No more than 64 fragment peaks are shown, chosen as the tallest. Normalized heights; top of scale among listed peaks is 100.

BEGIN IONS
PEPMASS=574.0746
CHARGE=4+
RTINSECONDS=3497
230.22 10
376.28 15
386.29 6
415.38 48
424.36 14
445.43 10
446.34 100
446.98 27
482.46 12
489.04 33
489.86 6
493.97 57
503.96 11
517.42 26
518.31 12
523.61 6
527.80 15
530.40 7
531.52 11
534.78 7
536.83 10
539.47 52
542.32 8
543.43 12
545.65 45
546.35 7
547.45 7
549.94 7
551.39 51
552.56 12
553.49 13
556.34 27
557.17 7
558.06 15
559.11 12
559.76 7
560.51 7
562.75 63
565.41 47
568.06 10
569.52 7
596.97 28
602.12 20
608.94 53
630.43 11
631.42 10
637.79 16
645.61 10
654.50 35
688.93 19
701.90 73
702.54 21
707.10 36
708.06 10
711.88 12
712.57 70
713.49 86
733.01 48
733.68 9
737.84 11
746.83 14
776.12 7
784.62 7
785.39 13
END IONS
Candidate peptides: {"[+229.1629]-RLPQFDDDADTGK[+229.1629]K[+229.1629]": 0.99}
Elemental formula: C92[13C]12H168N23[15N]3O31; Monoisotopic mass: 2292.2682 Da; Mass error: +0.5 ppm; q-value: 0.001; From protein: Zinc finger HIT domain-containing protein 1 (ZNHIT1, O43257); Location: 54-67; Protein's organism: Homo sapiens; Residues the ladder does not order: L2-Q4, T11-G12
Explained peaks: y1 376.28, b1 386.29, y4++ 446.34, b6++ 493.97, y5++ 503.96, y6++ 539.47, b7++ 551.39, y7++ 596.97, b8++ 608.94, y8++ 654.50, b10++ 701.90, y9++ 711.88, y2 733.68, y10++ 785.39

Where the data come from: The sample was taken from Homo sapiens. The sample: run type: fraction series; strain: Jurkat; material: cells; health: T-cell acute lymphoblastic leukemia cell line; time: 4 hours; tmt channels: vehicle (DMSO) x3, ALV1 1 µM, ALV2 1 µM; fraction: 12. Cleavage enzyme: trypsin. How were the spectra acquired? On Orbitrap Fusion Lumos, using CID. Fragment tolerance: 0.5 m/z.